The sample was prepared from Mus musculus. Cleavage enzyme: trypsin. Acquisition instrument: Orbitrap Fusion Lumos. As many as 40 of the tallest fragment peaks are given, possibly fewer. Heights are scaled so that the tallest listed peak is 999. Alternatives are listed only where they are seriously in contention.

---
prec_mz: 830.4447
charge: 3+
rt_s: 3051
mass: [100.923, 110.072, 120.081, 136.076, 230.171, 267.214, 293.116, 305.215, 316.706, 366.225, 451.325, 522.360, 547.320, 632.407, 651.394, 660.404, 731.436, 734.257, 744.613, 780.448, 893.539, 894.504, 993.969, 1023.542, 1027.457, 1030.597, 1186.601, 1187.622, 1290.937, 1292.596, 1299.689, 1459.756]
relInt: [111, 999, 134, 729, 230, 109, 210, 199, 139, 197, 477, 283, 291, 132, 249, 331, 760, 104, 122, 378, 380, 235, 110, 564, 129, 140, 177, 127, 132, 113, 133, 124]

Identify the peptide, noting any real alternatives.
{"(+304.21)-QNIAYEYLC(+57.02)HLEEAK(+304.21)": "99%"}

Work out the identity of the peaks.
110.072 → immonium H
136.076 → immonium Y
293.116 → YE internal
305.215 → whole tag
451.325 → y1
522.360 → y2
547.320 → b2
632.407 → a3
651.394 → y3
660.404 → b3
731.436 → b4
780.448 → y4
893.539 → y5
894.504 → b5
1023.542 → b6
1030.597 → y6
1186.601 → b7
1299.689 → b8
1459.756 → b9

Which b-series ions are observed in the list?
b2, b3, b4, b5, b6, b7, b8 and b9.

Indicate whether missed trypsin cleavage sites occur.
No missed cleavages.